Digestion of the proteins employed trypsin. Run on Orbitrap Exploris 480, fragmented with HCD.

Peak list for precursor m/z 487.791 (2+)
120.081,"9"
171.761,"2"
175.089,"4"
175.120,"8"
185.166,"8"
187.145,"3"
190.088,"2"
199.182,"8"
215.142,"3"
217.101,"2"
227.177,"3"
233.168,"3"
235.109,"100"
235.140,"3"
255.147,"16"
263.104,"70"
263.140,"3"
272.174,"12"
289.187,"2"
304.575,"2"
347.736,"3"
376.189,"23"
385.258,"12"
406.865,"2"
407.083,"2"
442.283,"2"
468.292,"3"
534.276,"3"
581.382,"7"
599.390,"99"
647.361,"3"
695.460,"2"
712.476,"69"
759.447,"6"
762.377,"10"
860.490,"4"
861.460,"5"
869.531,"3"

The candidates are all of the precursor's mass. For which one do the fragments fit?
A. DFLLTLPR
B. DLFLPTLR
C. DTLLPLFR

Option A. b and y ions matched to peaks: 7 for A, 3 for B and 1 for C.

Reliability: very strong
Marked peaks: {"120.081": "immonium F", "175.120": "y1", "187.145": "int(LT-CO)", "199.182": "int(LL-CO)", "215.142": "int(LT)", "227.177": "int(LL)", "235.109": "a2", "255.147": "y2-NH3", "263.104": "b2", "272.174": "y2", "347.736": "y6-H2O++", "376.189": "b3", "385.258": "y3", "468.292": "y4-H2O", "581.382": "y5-H2O", "599.390": "y5", "712.476": "y6"}